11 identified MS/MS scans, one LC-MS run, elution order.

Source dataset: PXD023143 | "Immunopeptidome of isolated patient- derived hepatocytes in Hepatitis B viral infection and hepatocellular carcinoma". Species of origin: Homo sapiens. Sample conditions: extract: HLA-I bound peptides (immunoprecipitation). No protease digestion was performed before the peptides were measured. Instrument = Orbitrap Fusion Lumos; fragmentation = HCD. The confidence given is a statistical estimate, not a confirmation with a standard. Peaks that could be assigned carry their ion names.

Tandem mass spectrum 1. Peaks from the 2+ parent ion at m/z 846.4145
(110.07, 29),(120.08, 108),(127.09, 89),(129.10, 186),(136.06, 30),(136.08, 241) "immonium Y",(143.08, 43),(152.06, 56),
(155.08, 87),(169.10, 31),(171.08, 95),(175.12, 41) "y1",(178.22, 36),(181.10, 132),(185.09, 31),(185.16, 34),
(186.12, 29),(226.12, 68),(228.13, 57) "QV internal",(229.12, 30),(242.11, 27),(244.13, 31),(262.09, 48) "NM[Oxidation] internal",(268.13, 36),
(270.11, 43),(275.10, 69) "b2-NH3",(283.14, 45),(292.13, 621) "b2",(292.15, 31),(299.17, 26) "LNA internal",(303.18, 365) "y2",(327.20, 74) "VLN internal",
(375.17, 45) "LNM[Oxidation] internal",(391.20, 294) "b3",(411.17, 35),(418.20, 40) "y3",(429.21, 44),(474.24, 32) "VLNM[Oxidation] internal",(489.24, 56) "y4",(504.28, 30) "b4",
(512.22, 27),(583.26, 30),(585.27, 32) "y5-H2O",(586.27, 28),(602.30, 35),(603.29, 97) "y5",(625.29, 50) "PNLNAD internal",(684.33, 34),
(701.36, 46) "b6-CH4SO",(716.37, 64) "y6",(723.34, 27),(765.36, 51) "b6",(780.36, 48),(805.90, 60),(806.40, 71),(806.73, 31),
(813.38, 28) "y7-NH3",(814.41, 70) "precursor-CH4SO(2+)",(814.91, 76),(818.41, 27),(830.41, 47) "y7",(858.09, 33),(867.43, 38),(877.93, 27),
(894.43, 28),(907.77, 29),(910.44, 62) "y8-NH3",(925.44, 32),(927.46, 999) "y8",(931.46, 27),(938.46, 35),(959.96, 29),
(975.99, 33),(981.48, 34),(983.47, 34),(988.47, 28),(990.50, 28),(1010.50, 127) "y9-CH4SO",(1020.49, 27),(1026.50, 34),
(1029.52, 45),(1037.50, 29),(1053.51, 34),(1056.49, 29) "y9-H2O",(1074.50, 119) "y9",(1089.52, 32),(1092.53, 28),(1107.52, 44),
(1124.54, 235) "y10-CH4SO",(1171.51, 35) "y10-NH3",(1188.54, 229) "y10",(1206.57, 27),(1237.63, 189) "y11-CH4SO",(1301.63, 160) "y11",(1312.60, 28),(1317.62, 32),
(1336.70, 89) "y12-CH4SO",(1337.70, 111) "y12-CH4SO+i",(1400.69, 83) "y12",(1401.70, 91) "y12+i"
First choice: YQVLNM[Oxidation]PNLNADQR 0.99

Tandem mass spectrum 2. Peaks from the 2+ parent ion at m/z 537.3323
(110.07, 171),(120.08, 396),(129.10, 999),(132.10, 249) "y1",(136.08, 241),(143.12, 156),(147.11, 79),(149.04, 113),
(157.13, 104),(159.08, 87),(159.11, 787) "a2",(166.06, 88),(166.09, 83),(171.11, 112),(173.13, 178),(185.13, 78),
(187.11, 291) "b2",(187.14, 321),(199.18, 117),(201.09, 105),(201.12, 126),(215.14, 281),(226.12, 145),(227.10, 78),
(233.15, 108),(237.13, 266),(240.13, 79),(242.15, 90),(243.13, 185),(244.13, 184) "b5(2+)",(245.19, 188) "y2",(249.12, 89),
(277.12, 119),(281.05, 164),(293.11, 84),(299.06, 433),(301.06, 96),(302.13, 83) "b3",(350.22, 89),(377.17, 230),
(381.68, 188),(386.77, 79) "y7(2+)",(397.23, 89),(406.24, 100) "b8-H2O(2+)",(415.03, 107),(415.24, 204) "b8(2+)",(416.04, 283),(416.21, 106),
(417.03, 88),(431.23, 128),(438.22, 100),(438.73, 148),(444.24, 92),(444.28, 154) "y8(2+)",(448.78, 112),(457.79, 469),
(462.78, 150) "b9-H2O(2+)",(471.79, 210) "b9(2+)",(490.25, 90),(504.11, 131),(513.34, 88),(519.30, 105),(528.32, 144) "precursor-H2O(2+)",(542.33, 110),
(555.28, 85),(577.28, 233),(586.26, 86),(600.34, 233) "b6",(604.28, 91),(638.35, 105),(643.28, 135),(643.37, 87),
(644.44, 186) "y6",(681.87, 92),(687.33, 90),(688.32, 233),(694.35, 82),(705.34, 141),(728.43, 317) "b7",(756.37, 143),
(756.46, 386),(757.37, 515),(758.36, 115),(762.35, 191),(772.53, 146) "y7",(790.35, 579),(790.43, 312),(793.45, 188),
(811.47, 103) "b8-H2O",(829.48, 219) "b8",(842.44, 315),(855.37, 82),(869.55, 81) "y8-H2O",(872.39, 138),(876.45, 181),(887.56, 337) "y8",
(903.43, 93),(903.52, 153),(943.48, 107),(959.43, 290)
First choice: SVDKGLKTIL 0.99

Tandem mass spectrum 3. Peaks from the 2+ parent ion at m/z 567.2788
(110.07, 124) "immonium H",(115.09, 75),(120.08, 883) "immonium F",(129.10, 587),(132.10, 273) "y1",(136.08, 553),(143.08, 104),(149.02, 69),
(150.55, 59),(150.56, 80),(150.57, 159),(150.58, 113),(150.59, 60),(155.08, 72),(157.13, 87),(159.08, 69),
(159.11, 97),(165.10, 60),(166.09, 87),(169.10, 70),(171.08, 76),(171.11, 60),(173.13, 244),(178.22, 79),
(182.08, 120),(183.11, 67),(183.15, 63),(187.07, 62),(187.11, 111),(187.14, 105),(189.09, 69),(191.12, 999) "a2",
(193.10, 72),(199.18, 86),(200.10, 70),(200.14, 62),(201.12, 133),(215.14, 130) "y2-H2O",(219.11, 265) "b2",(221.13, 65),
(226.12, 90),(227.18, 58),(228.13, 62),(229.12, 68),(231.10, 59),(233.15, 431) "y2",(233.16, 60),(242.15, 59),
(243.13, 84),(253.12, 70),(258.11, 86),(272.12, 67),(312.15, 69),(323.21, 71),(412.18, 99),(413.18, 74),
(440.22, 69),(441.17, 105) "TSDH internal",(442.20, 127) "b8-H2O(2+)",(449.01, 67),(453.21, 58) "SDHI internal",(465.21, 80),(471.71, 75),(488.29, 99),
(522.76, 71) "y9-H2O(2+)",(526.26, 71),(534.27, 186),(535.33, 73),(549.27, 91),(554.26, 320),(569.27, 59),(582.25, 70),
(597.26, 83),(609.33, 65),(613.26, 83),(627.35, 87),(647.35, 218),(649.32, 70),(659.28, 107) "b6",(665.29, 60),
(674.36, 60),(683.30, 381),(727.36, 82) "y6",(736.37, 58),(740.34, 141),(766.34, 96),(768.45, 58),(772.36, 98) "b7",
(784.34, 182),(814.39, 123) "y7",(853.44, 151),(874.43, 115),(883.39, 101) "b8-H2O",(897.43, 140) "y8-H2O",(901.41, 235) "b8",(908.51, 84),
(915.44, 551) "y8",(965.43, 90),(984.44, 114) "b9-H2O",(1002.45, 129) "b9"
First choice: AFTSDHIETL 0.99

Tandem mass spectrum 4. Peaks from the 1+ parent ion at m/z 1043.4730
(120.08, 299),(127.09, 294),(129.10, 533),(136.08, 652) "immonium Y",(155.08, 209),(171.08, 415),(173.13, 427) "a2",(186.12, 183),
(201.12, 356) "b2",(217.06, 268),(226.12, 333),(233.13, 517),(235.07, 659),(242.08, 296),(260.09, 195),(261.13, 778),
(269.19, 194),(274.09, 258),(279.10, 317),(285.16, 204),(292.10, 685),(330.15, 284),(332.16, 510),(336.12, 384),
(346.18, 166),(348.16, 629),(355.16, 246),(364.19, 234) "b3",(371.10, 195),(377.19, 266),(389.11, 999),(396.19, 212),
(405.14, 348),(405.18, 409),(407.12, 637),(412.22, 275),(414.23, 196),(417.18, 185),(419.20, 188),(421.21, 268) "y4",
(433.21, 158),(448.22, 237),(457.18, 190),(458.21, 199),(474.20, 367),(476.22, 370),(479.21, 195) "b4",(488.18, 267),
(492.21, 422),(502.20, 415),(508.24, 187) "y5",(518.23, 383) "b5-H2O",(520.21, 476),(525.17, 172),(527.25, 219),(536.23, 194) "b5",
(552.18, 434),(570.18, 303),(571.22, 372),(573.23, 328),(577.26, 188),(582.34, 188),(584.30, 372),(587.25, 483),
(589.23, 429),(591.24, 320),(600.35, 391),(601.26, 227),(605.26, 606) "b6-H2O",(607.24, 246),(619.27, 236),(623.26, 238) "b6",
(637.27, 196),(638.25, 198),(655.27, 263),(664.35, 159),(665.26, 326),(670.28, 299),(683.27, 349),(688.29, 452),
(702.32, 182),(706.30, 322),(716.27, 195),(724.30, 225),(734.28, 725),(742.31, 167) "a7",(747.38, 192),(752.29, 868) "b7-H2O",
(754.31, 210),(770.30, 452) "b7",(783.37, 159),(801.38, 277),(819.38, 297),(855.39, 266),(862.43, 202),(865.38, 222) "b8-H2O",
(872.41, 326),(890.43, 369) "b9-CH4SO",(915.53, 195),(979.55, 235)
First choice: SLYDGSM[Oxidation]LAA 0.99

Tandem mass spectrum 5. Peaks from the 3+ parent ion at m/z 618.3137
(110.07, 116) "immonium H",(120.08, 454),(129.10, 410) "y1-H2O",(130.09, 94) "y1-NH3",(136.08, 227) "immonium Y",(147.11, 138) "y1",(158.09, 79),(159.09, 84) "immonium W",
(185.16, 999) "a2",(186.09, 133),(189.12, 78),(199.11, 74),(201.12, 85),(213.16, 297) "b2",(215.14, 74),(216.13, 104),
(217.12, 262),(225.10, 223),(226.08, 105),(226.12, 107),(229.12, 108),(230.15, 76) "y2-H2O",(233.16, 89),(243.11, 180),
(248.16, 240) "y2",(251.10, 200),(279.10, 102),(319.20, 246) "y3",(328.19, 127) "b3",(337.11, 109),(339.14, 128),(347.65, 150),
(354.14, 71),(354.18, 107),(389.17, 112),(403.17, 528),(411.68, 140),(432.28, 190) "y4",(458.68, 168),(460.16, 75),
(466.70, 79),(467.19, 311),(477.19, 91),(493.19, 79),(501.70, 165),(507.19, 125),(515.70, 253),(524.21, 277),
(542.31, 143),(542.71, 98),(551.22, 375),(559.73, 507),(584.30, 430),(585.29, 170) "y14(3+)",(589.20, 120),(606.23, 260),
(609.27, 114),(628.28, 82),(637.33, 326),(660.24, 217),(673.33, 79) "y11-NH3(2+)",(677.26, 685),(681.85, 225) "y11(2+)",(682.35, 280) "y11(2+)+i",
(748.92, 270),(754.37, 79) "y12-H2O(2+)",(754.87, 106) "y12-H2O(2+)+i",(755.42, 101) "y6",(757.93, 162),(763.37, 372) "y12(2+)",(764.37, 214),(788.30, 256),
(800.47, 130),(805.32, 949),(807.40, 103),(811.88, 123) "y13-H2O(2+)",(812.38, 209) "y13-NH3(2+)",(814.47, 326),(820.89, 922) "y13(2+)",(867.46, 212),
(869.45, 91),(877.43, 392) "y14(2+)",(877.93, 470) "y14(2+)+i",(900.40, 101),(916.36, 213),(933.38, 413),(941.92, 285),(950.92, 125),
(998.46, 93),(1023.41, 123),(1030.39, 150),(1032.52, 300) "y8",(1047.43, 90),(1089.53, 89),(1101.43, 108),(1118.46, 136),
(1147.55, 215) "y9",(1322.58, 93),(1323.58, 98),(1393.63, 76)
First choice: VLDYSKDYNHWLATK 0.99

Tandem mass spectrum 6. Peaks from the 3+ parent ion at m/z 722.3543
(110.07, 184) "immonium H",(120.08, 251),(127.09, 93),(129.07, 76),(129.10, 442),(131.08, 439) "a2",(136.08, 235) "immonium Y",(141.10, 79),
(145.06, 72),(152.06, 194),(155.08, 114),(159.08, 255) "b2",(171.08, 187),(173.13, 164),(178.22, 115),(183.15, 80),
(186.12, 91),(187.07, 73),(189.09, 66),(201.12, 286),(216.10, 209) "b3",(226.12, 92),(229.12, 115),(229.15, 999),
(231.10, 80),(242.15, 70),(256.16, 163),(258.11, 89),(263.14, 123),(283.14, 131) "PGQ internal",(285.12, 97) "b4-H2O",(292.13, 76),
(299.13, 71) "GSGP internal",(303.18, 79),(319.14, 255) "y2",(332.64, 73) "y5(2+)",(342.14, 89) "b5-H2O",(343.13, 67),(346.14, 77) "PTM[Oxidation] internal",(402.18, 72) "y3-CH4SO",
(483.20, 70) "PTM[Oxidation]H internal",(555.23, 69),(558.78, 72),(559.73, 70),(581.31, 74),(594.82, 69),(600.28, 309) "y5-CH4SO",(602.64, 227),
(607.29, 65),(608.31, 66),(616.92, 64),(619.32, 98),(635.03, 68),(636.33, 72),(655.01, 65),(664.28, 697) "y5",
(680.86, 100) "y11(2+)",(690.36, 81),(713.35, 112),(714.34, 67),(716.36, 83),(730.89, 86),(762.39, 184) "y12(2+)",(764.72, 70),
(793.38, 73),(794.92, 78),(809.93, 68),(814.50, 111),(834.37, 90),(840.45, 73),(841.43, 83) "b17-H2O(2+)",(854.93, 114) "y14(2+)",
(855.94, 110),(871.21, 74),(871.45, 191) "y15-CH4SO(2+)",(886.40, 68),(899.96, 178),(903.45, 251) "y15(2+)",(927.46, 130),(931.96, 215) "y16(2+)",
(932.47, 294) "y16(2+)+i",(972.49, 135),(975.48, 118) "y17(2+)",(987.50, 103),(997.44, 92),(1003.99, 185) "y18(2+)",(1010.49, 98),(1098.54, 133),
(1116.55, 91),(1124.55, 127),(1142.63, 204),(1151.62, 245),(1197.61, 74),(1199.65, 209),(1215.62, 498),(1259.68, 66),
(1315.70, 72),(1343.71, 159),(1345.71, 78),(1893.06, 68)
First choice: SAGSGPGQYLQRSIVPTM[Oxidation]HY 0.90

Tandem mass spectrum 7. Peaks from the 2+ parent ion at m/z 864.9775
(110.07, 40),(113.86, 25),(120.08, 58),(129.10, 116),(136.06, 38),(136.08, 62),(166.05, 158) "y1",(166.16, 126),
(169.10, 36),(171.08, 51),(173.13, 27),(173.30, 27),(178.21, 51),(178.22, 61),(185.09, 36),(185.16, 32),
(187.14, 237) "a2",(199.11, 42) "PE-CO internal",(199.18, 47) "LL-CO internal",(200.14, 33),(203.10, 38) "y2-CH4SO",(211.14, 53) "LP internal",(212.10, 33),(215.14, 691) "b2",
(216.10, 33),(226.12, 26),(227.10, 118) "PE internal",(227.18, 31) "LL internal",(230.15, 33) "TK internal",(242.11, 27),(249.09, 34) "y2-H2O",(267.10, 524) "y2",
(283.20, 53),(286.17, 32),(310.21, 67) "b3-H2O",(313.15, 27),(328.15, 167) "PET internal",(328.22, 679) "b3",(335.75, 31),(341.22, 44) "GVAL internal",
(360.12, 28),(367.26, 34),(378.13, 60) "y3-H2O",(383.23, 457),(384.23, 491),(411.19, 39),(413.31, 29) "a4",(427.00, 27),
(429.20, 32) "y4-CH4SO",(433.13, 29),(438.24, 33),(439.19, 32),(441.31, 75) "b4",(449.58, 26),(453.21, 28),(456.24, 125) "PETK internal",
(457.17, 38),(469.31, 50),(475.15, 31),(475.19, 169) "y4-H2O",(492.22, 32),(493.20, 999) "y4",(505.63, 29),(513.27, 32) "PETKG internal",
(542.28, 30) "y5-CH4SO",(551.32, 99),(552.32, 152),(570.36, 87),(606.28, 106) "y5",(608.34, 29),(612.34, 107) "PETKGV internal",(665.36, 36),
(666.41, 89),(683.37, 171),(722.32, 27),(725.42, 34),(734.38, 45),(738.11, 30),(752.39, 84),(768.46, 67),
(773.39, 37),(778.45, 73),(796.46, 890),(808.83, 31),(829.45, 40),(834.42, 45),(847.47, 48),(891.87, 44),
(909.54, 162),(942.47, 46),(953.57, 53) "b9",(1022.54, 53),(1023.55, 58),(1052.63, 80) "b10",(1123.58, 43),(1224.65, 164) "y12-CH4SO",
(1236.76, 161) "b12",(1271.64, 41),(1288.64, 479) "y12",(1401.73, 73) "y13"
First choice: TLLLPETKGVALPETM[Oxidation] 0.99

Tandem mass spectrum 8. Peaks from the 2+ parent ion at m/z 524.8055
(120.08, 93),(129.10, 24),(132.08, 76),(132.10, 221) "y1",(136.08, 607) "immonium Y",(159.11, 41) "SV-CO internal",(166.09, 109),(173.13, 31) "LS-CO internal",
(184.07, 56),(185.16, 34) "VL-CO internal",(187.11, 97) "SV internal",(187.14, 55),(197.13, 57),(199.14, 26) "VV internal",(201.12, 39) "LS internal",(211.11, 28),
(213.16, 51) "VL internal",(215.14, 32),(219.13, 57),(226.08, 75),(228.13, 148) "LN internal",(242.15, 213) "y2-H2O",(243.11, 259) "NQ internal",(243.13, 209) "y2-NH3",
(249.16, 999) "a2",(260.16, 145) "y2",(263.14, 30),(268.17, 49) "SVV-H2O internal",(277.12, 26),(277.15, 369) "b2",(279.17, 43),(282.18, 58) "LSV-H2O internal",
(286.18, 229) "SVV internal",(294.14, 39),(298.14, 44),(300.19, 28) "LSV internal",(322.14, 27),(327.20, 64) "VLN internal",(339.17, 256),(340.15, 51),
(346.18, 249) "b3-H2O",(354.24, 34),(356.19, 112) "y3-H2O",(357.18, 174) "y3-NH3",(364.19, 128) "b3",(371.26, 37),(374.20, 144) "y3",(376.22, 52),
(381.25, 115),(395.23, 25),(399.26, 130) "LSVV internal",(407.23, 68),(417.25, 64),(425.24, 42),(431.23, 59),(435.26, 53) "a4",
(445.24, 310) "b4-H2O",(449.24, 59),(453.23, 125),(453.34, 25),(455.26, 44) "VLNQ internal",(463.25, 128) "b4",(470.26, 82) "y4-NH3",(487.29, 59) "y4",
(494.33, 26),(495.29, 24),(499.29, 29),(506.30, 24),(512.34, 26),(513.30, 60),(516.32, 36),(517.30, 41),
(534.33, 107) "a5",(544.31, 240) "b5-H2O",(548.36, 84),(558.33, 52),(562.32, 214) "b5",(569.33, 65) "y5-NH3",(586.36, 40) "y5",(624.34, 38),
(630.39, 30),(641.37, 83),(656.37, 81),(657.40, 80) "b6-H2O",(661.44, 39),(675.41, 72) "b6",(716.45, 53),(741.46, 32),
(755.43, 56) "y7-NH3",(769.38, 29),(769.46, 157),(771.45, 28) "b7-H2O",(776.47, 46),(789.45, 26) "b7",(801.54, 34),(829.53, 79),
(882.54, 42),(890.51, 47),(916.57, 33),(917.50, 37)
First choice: YLSVVLNQL 0.99

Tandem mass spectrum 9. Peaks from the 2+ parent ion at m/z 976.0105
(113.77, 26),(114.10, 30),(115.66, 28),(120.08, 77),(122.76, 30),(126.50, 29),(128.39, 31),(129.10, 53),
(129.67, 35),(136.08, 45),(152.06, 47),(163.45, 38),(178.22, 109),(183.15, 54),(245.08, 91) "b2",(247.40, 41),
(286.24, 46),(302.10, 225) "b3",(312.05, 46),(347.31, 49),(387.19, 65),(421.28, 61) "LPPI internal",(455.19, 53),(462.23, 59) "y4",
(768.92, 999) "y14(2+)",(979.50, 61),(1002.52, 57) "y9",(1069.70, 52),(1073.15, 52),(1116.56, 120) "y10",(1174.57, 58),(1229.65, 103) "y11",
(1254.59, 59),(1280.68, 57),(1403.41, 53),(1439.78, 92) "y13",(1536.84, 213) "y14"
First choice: DEGLPPILNALEVQGRET 0.90

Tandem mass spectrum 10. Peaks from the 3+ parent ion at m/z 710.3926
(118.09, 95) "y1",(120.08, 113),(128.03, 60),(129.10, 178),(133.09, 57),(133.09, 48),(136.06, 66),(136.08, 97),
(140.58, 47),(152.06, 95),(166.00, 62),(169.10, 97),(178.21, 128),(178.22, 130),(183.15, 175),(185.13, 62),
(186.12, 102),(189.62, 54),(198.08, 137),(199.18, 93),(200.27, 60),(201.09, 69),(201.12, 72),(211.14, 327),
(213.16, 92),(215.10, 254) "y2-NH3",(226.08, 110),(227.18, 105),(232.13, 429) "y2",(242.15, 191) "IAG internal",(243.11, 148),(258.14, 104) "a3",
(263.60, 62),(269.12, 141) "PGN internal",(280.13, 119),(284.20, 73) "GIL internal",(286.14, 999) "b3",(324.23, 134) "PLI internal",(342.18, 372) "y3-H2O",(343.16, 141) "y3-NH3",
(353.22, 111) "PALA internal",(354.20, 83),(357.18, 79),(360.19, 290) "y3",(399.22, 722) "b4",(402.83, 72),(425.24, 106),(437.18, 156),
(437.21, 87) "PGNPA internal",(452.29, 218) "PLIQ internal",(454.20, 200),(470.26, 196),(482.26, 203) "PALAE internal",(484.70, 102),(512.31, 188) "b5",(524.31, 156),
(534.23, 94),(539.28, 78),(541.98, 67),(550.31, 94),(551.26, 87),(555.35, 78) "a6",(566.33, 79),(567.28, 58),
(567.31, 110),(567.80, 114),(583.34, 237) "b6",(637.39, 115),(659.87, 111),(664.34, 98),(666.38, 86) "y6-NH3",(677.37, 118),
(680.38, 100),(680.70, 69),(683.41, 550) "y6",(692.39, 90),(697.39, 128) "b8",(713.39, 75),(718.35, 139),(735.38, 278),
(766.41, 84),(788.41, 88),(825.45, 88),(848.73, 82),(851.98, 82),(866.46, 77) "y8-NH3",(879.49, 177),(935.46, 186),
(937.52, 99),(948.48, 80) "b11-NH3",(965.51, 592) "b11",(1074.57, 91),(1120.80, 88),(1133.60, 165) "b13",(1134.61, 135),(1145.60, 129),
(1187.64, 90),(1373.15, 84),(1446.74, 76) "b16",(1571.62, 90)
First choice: DGILIAGGPGNPALAEPLIQNV 0.99

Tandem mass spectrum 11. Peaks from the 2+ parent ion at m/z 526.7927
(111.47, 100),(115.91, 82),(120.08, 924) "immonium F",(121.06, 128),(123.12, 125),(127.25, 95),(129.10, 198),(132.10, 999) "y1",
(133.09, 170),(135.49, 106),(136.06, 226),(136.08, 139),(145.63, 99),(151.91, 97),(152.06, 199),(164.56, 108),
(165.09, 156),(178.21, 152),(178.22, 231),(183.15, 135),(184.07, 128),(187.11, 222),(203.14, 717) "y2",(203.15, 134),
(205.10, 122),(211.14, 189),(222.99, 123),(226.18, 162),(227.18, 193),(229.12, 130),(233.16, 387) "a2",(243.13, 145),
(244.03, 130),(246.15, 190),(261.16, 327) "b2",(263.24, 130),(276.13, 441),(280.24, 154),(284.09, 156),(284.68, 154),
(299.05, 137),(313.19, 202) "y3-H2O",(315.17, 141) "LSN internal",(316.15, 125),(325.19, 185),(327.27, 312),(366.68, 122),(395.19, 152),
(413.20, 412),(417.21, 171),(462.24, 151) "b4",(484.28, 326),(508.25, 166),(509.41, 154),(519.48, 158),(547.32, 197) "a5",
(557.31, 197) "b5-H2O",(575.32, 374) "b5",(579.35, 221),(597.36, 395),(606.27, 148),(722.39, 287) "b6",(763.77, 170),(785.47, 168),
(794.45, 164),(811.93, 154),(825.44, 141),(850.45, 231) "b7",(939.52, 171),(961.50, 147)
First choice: FLSNIFQAL 0.99